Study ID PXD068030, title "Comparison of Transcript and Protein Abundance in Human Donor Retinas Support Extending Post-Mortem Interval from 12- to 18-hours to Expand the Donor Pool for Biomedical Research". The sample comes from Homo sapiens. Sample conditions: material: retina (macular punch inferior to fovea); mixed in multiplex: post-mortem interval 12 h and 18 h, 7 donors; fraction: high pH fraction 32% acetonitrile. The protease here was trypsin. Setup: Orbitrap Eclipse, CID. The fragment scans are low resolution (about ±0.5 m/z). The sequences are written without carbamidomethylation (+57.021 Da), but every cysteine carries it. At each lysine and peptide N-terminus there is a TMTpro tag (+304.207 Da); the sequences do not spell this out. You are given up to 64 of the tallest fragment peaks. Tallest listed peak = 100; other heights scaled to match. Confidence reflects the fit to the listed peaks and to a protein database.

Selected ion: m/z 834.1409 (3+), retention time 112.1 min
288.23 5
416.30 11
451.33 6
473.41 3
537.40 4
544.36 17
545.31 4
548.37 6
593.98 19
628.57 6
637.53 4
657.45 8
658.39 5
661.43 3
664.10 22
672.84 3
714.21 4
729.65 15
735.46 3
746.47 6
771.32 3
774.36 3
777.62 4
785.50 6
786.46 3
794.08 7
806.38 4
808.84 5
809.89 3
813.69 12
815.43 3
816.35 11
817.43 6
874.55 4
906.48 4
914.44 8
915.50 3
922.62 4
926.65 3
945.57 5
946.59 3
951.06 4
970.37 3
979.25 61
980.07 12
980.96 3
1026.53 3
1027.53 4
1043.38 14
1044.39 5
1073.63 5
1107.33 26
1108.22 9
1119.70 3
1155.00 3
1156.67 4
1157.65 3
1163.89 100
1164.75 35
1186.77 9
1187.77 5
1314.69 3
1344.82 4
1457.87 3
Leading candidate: LSQIQAQISALEEQLQQIR (prob. 99%)
Molecular formula: C102[13C]7H187N29[15N]2O35 | Monoisotopic mass: 2499.3981 Da | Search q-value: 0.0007 | From protein: Keratin, type I cytoskeletal 10 (KRT10, P13645) | Species: Homo sapiens | Order not shown by the fragments: L1-I4
Peak identities: 288.23 is y2, 416.30 is y3, 544.36 is y4, 545.31 is y4 isotope, 593.98 is b8++, 637.53 is b9++, 657.45 is y5, 664.10 is b10-H2O++, 729.65 is b11++, 746.47 is b4, 785.50 is y6, 786.46 is y6 isotope, 794.08 is b12++, 813.69 is y14++, 874.55 is b5, 922.62 is b14++, 945.57 is b6, 946.59 is b6 isotope, 979.25 is b15++, 1026.53 is y8-NH3, 1043.38 is b16++, 1073.63 is b7, 1107.33 is b17++, 1156.67 is y9, 1157.65 is y9 isotope, 1163.89 is b18++, 1186.77 is b8, 1187.77 is b8 isotope, 1314.69 is y11, 1344.82 is b10, 1457.87 is b11